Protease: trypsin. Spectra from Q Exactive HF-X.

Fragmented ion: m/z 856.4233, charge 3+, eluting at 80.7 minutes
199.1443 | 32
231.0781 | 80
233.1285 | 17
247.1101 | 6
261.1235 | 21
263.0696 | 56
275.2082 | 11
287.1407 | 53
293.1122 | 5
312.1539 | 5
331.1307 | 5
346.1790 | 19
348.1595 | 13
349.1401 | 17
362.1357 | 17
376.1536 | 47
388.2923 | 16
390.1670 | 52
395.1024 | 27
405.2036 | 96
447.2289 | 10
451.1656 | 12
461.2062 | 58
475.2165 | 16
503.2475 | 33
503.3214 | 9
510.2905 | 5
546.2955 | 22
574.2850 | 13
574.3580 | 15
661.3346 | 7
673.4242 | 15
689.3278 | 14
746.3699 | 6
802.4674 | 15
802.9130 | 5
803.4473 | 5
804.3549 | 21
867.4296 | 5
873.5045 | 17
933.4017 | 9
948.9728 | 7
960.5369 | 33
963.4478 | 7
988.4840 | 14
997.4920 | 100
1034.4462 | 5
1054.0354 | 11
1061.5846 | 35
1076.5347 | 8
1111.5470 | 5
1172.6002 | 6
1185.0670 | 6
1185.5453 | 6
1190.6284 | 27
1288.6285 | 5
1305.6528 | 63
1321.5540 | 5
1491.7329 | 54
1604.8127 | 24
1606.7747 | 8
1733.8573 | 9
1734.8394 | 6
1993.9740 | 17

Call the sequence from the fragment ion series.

For precursor m/z 856.4233 and charge 3+: neutral mass 2566.248 Da.

Starting from water plus a proton (19.018), the y series reads from the C-terminus:
y2 275.2082: +256.1904 = tentatively K + K
y3 388.2923: +113.0841 = L/I
y4 503.3214: +115.0291 = D
y5 574.3580: +71.0366 = A
y6 673.4242: +99.0662 = V
y7 802.4674: +129.0432 = E
y8 873.5045: +71.0371 = A
y9 960.5369: +87.0324 = S
y10 1061.5846: +101.0477 = T
y11 1190.6284: +129.0438 = E
y12 1305.6528: +115.0244 = tentatively D
y13 1491.7329: +186.0801 = W
y14 1604.8127: +113.0798 = L/I
y15 1733.8573: +129.0446 = E
y17 1993.9740: +260.1167 = possibly L/I + M(+15.99), or P + Y (order not shown)
Step from the final y ion to the whole peptide (MH+): 573.28 = a gap that this step does not resolve

b ladder (N-terminus first), start = proton (1.007):
b2 199.1443: +198.1370 = tentatively V + V
b3 346.1790: +147.0347 = M(+15.99)
b4 461.2062: +115.0272 = D
b5 574.2850: +113.0788 = L/I
b? 963.4478: +389.1628 = a gap that this step does not resolve
b? 1076.5347: +113.0869 = L/I

Reading, N- to C-terminus: [198.1370 Da]M[+15.9949]DL[260.1167 Da]ELW[115.0244 Da]ETSAEVADL[256.1904 Da] (unresolved stretches are given as masses). Each L may be isoleucine.

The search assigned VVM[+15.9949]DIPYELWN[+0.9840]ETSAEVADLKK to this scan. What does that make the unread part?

VV accounts for the 198.1370 gap (calc. 198.137).
PY accounts for the 260.1167 gap (calc. 260.116).
N[+0.9840] accounts for the 115.0244 gap (calc. 115.027).
KK accounts for the 256.1904 gap (calc. 256.190).
Its calculated mass is 2566.251 Da, and the precursor gives 2566.248.

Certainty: 99%
Annotation:
997.4920 y17^2
1305.6528 y12
461.2062 b4
263.0696 internal M[+15.9949]D
1491.7329 y13
390.1670 internal PYE
376.1536 internal M[+15.9949]DI
1061.5846 y10
960.5369 y9
503.2475 internal IPYE
199.1443 b2
1190.6284 y11
1604.8127 y14
546.2955 a5
261.1235 internal PY
804.3549 internal PYELWN[+0.9840]
346.1790 b3
873.5045 y8
233.1285 internal PY-CO
1993.9740 y17
362.1357 internal VM[+15.9949]D
388.2923 y3
802.4674 y7
574.3580 y5
673.4242 y6
988.4840 y17-H2O^2
689.3278 internal PYELW
574.2850 b5
1054.0354 y18^2
275.2082 y2
1733.8573 y15
503.3214 y4
1076.5347 b9
963.4478 b8
948.9728 y16^2
746.3699 y13^2
1185.0670 y20^2
247.1101 internal VM[+15.9949]
802.9130 y14^2
1288.6285 y12-NH3
867.4296 y15^2
1111.5470 y19^2
293.1122 internal YE
510.2905 b5-CH4SO